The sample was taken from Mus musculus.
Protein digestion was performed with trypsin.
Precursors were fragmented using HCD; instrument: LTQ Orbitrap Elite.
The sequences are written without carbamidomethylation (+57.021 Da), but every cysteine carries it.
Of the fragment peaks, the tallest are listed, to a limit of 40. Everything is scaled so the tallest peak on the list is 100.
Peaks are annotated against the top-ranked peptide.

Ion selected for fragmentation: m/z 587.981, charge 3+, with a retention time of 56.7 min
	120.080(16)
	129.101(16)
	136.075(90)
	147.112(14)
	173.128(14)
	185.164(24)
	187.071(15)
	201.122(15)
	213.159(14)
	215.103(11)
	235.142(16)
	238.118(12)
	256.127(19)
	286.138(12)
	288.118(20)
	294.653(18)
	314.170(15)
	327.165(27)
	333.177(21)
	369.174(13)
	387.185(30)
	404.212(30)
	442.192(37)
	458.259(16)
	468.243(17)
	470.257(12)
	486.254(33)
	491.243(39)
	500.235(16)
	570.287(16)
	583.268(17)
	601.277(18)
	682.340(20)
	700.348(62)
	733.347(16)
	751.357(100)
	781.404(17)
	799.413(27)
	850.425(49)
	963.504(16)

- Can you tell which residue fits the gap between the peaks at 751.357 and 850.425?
  The spacing comes out at 99.068. That corresponds to valine (V), residue mass 99.068.

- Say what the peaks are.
  147.11	y1
333.18	y3
404.21	y4
491.24	y5
294.65	y6 2+
751.36	y7
850.43	y8
963.50	y9
781.40	y15 2+
201.12	b2
387.19	b4
486.25	b5
700.35	b7
799.41	b8
129.10	y1-H2O
570.29	y6-H2O
286.14	y6-NH3 2+
733.35	y7-H2O
369.17	b4-H2O
468.24	b5-H2O
682.34	b7-H2O
173.13	a2
458.26	a5
185.16	internal-VI-CO
187.07	internal-EG
213.16	internal-VI
215.10	internal-VD
238.12	internal-PSA-H2O
256.13	internal-PSA
288.12	internal-TEG
314.17	internal-VVD
327.17	internal-PSAA
442.19	internal-PSAAD
136.08	immonium Y

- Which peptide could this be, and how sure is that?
  VTEGVVDVIVYPSAADK
Estimated probability: 99%

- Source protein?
  APOBEC1 complementation factor (A1cf, Q5YD48), residues 159 to 175.

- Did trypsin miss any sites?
  None present.

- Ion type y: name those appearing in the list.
  y1, y3, y4, y5, y6, y7, y8, y9 and y15.

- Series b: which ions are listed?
  b2, b4, b5, b7 and b8.